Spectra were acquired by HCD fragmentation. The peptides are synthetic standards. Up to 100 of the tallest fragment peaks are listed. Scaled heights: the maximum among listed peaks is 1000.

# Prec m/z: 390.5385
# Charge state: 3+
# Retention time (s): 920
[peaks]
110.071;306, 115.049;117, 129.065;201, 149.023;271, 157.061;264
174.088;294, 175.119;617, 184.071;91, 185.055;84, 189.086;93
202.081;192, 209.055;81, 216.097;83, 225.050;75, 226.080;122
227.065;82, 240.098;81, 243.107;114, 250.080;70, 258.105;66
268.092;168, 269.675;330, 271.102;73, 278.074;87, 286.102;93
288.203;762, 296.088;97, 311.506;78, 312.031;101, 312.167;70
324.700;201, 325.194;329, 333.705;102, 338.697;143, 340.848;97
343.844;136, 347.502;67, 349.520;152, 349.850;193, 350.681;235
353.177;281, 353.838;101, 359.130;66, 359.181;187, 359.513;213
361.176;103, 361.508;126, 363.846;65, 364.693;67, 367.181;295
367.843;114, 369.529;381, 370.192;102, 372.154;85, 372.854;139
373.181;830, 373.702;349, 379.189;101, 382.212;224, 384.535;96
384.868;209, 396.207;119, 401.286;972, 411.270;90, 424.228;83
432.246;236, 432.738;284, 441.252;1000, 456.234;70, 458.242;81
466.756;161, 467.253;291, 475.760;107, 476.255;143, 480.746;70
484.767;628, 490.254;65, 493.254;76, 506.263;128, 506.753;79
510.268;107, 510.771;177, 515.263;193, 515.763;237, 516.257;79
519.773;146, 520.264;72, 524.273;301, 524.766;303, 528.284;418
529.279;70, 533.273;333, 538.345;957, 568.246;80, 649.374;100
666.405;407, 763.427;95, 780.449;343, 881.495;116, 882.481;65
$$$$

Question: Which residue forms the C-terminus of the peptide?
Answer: That is arginine (R).

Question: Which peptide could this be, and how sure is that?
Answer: NSSTNQHIIR
Posterior probability: 0.99

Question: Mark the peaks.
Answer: 175.119: y1, 288.203: y2, 401.286: y3, 538.345: y4, 269.675: y4++, 666.405: y5, 333.705: y5++, 780.449: y6, 881.495: y7, 441.252: y7++, 484.767: y8++, 528.284: y9++, 202.081: b2, 649.374: y5-NH3, 325.194: y5-NH3++, 763.427: y6-NH3, 382.212: y6-NH3++, 432.246: y7-H2O++, 432.738: y7-NH3++, 475.760: y8-H2O++, 476.255: y8-NH3++, 519.773: y9-NH3++, 184.071: b2-H2O, 185.055: b2-NH3, 271.102: b3-H2O, 372.154: b4-H2O, 174.088: a2, 384.535: p-H2O+++, 189.086: internal ST, 216.097: internal TN, 243.107: internal NQ, 493.254: internal NQHI, 110.071: imm(H)